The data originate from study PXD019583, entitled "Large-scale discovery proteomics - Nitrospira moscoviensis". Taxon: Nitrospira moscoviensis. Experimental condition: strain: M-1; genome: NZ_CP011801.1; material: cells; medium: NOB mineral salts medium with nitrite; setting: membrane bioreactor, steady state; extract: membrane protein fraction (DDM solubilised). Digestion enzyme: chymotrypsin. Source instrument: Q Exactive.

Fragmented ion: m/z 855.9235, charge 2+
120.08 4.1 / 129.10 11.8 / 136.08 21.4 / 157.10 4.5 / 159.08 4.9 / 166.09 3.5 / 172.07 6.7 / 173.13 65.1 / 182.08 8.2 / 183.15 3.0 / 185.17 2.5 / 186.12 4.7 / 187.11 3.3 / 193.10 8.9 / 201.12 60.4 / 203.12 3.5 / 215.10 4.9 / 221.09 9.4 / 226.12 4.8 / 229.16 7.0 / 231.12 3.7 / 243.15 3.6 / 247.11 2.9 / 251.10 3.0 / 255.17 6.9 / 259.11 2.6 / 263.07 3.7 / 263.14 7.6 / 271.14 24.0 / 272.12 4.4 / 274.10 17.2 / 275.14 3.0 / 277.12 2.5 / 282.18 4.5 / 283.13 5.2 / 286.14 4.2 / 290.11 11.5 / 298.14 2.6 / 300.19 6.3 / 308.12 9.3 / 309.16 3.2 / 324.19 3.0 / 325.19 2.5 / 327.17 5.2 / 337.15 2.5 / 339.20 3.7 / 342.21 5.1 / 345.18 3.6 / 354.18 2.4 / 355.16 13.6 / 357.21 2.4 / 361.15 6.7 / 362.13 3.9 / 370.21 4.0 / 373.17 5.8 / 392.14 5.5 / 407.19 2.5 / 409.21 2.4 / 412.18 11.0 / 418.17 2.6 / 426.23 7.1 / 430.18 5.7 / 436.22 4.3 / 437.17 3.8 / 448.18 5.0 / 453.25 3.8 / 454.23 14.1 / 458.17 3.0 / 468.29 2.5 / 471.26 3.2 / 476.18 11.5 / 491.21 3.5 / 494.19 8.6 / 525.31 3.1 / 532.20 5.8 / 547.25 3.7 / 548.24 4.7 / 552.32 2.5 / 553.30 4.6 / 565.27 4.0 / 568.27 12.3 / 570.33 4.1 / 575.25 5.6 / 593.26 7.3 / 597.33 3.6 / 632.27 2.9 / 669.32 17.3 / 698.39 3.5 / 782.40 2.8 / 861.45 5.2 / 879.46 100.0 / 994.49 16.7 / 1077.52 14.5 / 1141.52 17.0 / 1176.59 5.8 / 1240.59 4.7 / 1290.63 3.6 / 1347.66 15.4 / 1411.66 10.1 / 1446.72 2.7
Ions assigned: 182.08 (y1) | 283.13 (y2) | 568.27 (y4) | 669.32 (y5) | 782.40 (y6) | 879.46 (y7) | 994.49 (y8) | 1141.52 (y9) | 1240.59 (y10) | 1411.66 (y12) | 201.12 (b2) | 300.19 (b3) | 357.21 (b4) | 471.26 (b5) | 570.33 (b6) | 861.45 (y7-H2O) | 1077.52 (y9-CH4SO) | 1176.59 (y10-CH4SO) | 1290.63 (y11-CH4SO) | 1347.66 (y12-CH4SO) | 1446.72 (y13-CH4SO) | 282.18 (b3-H2O) | 339.20 (b4-H2O) | 453.25 (b5-H2O) | 454.23 (b5-NH3) | 552.32 (b6-H2O) | 553.30 (b6-NH3) | 173.13 (a2) | 129.10 (internal VG-CO) | 157.10 (internal VG) | 172.07 (internal GN) | 247.11 (internal VM[Oxidation]) | 263.07 (internal M[Oxidation]D) | 271.14 (internal VGN) | 361.15 (internal NVM[Oxidation]) | 370.21 (internal VGNV) | 418.17 (internal GNVM[Oxidation]) | 468.29 (internal PITR) | 597.33 (internal PITRE) | 698.39 (internal PITRET) | 136.08 (imm. Y)
Putative IDs:
1) SLVGNVM[Oxidation]DPITRETY, confident, 99%
Modified residues: oxidation on M7; Molecular formula: C73H119N19O26S; Calculated mass: 1709.8294 Da; Intensity explained: 63%; Source protein: Glutamine synthetase (glnA, A0A0K2G9R8); Position in protein: 87-101; Neutral mass: 1709.832 Da